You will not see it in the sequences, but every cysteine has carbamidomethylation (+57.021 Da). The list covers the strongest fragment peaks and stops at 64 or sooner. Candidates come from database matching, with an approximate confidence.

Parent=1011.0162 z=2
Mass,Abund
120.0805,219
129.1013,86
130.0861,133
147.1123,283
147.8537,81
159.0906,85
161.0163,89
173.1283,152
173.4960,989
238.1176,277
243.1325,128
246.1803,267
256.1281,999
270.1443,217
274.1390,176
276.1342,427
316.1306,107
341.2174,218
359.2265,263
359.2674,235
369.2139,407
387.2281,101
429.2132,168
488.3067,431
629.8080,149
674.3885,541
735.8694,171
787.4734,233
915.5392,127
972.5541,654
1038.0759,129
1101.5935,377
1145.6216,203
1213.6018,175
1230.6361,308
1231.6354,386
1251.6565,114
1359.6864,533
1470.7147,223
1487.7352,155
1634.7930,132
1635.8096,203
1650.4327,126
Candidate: VSSIFQEEEGQIWELVK
How sure: 99%
Competing matches: none
Modifications: none
Calculated monoisotopic mass: 2020.0153 Da
Annotated peaks: [(147.1123, "y1"), (246.1803, "y2"), (359.2674, "y3"), (488.3067, "y4"), (674.3885, "y5"), (787.4734, "y6"), (915.5392, "y7"), (972.5541, "y8"), (1101.5935, "y9"), (1230.6361, "y10"), (1359.6864, "y11"), (1487.7352, "y12"), (1634.7930, "y13"), (274.1390, "b3"), (387.2281, "b4"), (129.1013, "y1-H2O"), (130.0861, "y1-NH3"), (1213.6018, "y10-NH3"), (1470.7147, "y12-NH3"), (735.8694, "y12-NH3++"), (256.1281, "b3-H2O"), (369.2139, "b4-H2O"), (359.2265, "a4"), (243.1325, "int. EL"), (276.1342, "int. FQ"), (316.1306, "int. WE"), (429.2132, "int. IWE"), (120.0805, "immonium F"), (159.0906, "immonium W"), (1231.6354, "y10 isotope"), (1635.8096, "y13 isotope")]

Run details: The sample analysed here came from Mus musculus. Proteolytic enzyme: trypsin. Which instrument and fragmentation? Orbitrap Fusion Lumos and HCD.